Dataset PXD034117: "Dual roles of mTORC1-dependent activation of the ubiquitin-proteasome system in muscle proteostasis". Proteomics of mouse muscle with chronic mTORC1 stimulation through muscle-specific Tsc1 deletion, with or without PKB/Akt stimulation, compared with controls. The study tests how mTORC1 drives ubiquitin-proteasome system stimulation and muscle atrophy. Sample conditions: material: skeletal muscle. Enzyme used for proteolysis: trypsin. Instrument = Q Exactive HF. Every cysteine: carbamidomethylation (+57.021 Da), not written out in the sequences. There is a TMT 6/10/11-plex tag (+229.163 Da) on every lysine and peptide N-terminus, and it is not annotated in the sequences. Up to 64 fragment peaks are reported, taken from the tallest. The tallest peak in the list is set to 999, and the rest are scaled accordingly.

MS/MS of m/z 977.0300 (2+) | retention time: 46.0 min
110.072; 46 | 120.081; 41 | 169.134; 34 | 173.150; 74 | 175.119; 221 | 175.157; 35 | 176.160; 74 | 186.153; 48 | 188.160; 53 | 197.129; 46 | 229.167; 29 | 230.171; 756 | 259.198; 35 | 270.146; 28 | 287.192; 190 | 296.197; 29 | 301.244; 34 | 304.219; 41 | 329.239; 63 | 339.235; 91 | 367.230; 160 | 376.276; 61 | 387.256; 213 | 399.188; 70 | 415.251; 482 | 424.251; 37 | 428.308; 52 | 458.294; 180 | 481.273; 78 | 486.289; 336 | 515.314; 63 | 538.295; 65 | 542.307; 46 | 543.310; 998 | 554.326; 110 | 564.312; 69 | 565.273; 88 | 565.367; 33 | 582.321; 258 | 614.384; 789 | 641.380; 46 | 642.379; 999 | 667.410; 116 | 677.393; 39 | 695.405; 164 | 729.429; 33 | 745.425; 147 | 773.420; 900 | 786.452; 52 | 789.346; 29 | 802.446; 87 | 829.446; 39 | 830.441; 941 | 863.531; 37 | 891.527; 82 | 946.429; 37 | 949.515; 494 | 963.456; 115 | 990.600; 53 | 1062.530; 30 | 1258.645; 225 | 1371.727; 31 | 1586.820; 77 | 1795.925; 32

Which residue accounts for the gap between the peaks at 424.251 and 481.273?
The interval measures 57.022 and matches glycine (G), residue mass 57.021.

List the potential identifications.
HGGTIPVVPTAEFQDR
Est. probability: 0.99

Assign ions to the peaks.
y1 = 175.119 | y4 = 565.273 | y8 = 963.456 | y9 = 1062.530 | y11 = 1258.645 | y12 = 1371.727 | y15 = 1586.820 | b1 = 367.230 | b2 = 424.251 | b3 = 481.273 | b4 = 582.321 | b5 = 695.405 | b7 = 891.527 | b8 = 990.600 | y8-NH3 = 946.429 | b4-H2O = 564.312 | b5-H2O = 677.393 | a1 = 339.235 | a4 = 554.326 | a5 = 667.410 | a7 = 863.531 | Imm-H = 110.072 | Imm-F = 120.081 | intact tag = 230.171

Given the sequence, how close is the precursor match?
Calculation gives m/z 977.0232, hence an error of +7.0 ppm.